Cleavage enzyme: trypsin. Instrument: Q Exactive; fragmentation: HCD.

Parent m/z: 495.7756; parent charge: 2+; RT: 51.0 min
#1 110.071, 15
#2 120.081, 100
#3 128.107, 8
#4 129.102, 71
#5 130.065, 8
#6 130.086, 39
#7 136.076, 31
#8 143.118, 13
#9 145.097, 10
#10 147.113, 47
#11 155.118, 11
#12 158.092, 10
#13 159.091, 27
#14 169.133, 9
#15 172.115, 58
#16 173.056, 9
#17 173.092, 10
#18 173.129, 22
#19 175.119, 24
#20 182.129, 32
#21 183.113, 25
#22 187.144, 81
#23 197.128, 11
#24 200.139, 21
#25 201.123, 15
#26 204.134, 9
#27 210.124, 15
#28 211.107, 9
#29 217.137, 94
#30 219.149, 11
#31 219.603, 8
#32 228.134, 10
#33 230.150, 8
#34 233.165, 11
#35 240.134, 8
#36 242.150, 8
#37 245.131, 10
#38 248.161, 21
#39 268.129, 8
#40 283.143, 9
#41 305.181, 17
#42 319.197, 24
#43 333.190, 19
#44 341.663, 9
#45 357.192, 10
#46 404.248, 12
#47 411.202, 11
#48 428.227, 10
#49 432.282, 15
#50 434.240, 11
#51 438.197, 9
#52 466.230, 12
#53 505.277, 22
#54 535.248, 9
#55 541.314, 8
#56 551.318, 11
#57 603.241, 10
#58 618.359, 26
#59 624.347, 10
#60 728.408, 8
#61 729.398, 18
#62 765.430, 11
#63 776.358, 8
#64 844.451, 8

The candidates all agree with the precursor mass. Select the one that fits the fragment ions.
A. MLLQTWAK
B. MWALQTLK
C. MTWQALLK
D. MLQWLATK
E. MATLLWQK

MLQWLATK, choice D. The number of matched b and y ions is 4 for A, 2 for B, 2 for C, 7 for D and 2 for E.

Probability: 99%
What each peak is:
- a2, 217.137
- y1-H2O, 129.102
- y1, 147.113
- y1-NH3, 130.086
- imm W, 159.091
- y5, 618.359
- y3, 319.197
- y2, 248.161
- y6-NH3, 729.398
- y4, 432.282
- internal-LQW, 428.227
- b2, 245.131
- internal-LQWL, 541.314
- b7, 844.451
- y6-H2O, 728.408
- y2-H2O, 230.150